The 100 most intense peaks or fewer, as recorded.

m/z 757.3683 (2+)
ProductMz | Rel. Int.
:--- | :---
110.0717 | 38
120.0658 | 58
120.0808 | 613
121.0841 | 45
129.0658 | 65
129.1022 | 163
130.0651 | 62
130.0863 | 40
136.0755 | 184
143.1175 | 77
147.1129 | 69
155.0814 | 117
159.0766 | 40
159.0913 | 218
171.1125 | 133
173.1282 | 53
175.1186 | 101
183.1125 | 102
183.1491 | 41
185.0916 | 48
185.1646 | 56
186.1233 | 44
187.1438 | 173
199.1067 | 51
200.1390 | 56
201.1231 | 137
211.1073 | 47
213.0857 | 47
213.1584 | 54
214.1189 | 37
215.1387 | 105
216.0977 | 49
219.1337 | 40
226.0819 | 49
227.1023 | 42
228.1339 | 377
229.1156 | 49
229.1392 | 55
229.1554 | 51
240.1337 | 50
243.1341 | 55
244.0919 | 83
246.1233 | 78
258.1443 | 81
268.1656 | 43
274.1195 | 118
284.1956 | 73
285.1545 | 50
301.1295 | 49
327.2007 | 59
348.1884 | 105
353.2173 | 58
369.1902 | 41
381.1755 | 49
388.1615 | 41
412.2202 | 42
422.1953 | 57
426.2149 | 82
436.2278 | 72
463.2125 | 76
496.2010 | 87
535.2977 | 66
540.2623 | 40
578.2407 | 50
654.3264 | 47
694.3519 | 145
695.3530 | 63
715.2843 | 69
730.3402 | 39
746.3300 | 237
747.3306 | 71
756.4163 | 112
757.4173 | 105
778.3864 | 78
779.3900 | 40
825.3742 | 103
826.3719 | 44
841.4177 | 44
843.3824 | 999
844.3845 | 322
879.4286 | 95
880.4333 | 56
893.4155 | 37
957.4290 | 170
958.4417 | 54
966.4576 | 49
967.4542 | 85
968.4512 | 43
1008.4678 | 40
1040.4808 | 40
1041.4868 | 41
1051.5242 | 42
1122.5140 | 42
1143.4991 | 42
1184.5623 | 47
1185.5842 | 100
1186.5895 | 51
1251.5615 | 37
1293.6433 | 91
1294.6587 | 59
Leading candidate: IGLSWNPPADDGGSK (99%)
PTMs: none
Elemental formula: C66H100N18O23
Monoisotopic mass: 1512.7209 Da
Explained intensity: 38%
Backbone bonds with an ion: 10 of 14
Protein: Titin isoform X1 (ttn.2, A0AC58GHF7)
Location: 14930-14944
Precursor neutral mass: 1512.722 Da
Stretches of unproven order: I1-G2, P8-A9, G12-S14
Annotation: 147.11: y1, 348.19: y4, 463.21: y5, 578.24: y6, 746.33: y8, 843.38: y9, 422.20: y9++, 957.43: y10, 1143.50: y11, 171.11: b2, 284.20: b3, 1051.52: b10, 129.10: y1-H2O, 130.09: y1-NH3, 825.37: y9-H2O, 353.22: b4-H2O, 654.33: b6-NH3, 143.12: a2, 240.13: internal GLS-H2O, 258.14: internal GLS, 381.18: internal PPAD, 388.16: internal SWN, 496.20: internal PPADD, 159.09: immonium W, 747.33: y8 isotope, 826.37: y9-H2O isotope, 844.38: y9 isotope

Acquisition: Taxon: Danio rerio. Experimental condition: material: whole larvae; time: 6 days post fertilization. The protease here was trypsin. Instrument = Q Exactive.